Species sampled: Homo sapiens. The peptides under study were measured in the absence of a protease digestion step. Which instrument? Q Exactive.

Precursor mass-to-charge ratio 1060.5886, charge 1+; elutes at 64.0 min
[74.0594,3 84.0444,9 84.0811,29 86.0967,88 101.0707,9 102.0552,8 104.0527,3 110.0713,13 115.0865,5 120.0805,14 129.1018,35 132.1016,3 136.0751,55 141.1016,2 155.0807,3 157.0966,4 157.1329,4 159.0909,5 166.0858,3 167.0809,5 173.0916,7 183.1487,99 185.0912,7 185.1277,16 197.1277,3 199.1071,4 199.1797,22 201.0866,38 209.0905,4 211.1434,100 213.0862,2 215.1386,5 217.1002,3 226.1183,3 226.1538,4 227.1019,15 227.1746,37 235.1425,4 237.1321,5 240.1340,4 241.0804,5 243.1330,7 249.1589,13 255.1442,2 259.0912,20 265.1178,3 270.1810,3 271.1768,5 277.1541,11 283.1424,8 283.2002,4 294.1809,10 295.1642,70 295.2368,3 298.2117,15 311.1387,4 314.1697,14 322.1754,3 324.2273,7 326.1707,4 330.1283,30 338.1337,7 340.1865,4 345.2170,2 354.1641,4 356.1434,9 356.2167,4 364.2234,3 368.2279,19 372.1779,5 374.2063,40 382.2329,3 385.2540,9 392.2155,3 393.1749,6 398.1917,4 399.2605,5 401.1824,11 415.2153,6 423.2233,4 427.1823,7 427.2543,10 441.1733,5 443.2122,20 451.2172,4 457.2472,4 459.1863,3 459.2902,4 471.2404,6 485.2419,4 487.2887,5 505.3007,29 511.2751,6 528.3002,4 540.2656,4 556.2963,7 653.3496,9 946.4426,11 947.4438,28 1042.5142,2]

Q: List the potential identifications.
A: ILAEEPIYI (99%)

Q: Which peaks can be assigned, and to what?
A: imm L/I 86.0967; y2 295.1642; imm Y 136.0751; int(PIY) 374.2063; b2 227.1746; int(AEE) 330.1283; y4 505.3007; a2 199.1797; int(LAEE) 443.2122; b3 298.2117; int(LAE) 314.1697; y2-H2O 277.1541; b4 427.2543; b6 653.3496; imm E-H2O 84.0444; int(EEP) 356.1434; imm E 102.0552; int(EEP-H2O) 338.1337; b5 556.2963; int(AEEP) 427.1823; y4-H2O 487.2887; a4 399.2605; int(EPI) 340.1865; a5 528.3002; int(EPI-H2O) 322.1754; y1 132.1016

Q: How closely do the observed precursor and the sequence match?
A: Theory gives m/z 1060.5925; the error is then -3.7 ppm.

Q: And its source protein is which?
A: NACHT, LRR and PYD domains-containing protein 2 (NLRP2, Q9NX02), residues 346 to 354.

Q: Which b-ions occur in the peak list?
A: b2, b3, b4, b5 and b6.

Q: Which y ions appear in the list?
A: y1, y2 and y4.